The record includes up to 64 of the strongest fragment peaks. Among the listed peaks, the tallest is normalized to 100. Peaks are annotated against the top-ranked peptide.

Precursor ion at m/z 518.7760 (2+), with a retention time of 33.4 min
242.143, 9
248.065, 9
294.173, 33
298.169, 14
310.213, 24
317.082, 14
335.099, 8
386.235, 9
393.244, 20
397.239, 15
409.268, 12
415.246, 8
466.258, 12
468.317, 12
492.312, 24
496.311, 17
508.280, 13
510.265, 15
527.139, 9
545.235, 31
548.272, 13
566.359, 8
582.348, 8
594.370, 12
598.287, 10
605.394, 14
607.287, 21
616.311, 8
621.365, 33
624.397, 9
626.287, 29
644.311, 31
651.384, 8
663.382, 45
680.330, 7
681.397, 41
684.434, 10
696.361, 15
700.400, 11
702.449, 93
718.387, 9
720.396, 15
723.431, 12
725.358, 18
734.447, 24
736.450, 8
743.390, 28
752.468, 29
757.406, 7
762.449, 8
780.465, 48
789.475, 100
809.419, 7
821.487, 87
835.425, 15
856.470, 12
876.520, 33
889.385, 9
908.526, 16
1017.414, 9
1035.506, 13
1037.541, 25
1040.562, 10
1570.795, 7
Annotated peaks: 294.173 y(2); 393.244 y(3); 492.312 y(4); 605.394 y(5); 702.449 y(6); 789.475 y(7); 876.520 y(8); 248.065 b(3); 335.099 b(4); 545.235 b(6); 644.311 b(7); 386.235 y(7)-H2O++; 317.082 b(4)-H2O; 626.287 b(7)-H2O; 725.358 b(8)-H2O; 616.311 a(7); 510.265 p-NH3++; 298.169 int. SPI; 310.213 int. PIV; 397.239 int. SPIV
Candidate: GCSSPIVVKF, probability 99%
Modified residues: none
Formula: C47H77N11O13S
Calculated mass: 1035.5423 Da
Matched intensity: 42%
Bond coverage: 7 of 9
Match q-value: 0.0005
From protein: CUGBP Elav-like family member 2 (CELF2, O95319)
Residues the ladder does not order: G1-C2, K9-F10

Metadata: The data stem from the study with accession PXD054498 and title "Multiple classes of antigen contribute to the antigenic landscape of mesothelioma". This sample is of Homo sapiens origin. The sample: material: pleural effusion cells; clinical group: epithelioid malignant pleural mesothelioma; extract: HLA class I peptides (W6/32 immunoprecipitation). The peptides went into the measurement without being digested by a protease. Instrument for these spectra: Bruker Daltonics timsTOF series.